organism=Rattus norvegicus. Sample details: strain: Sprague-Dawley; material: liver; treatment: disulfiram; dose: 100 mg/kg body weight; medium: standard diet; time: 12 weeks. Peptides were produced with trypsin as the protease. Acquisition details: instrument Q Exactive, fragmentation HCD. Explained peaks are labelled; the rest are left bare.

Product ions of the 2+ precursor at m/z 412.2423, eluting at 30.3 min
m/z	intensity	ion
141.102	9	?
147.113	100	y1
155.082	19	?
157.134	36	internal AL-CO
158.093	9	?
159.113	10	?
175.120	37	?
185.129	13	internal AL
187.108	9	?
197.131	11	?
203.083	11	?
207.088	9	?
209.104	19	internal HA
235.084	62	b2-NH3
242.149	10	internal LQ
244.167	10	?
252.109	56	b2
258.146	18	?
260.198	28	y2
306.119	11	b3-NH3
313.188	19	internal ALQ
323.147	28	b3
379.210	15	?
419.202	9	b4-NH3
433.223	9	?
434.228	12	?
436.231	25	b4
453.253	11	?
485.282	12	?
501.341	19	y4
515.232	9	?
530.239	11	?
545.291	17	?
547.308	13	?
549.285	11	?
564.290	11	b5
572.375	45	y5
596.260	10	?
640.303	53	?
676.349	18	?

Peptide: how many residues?
7 residues in total.

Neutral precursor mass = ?
From (m/z − 1.00728) × 2 we get 822.470 Da.

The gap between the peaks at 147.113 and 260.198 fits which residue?
The match is leucine or isoleucine (L/I): gap 113.085, residue mass 113.084.

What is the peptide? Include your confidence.
NHALQIK [confident]

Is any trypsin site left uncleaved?
Missed sites: 0.